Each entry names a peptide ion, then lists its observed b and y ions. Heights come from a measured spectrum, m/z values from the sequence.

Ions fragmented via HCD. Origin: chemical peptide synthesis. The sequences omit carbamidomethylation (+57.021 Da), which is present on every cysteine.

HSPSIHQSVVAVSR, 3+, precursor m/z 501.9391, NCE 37
mz[175.119]=24 y1
mz[225.098]=87 b2
mz[262.151]=8 y2
mz[330.167]=18 b6^2
mz[361.219]=9 y3
mz[394.196]=13 b7^2
mz[409.183]=7 b4
mz[432.257]=41 y4
mz[437.712]=13 b8^2
mz[487.246]=2 b9^2
mz[491.775]=25 y9^2
mz[522.267]=26 b5
mz[531.325]=62 y5
mz[536.780]=2 b10^2
mz[548.317]=3 y10^2
mz[591.833]=3 y11^2
mz[630.393]=33 y6
mz[640.359]=11 y12^2
mz[659.326]=11 b6
mz[683.875]=4 y13^2
mz[717.425]=100 y7
mz[845.484]=66 y8
mz[982.543]=25 y9
mz[1095.627]=2 y10
mz[1182.659]=4 y11

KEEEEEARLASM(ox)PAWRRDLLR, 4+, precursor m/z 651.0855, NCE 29
mz[175.119]=32 y1
mz[258.145]=6 b2
mz[387.187]=6 b3
mz[401.287]=9 y3
mz[501.230]=6 b8^2
mz[516.314]=6 y4
mz[610.009]=47 y15^3
mz[636.807]=7 b11^2
mz[653.023]=7 y16^3
mz[696.037]=11 y17^3
mz[734.352]=6 b18^3
mz[739.052]=18 y18^3
mz[774.315]=12 b6
mz[782.066]=60 y19^3
mz[825.080]=100 y20^3

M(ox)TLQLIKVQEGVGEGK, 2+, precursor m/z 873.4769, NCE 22
mz[204.134]=24 y2
mz[249.090]=21 b2
mz[390.198]=31 y4
mz[546.288]=32 y6
mz[603.317]=29 b5
mz[675.331]=17 y7
mz[716.401]=24 b6
mz[749.435]=31 y14^2
mz[803.389]=22 y8
mz[943.565]=33 b8
mz[1030.553]=100 y10
mz[1143.637]=61 y11
mz[1256.721]=26 y12
mz[1356.755]=24 b12
mz[1384.779]=25 y13
mz[1542.820]=22 b14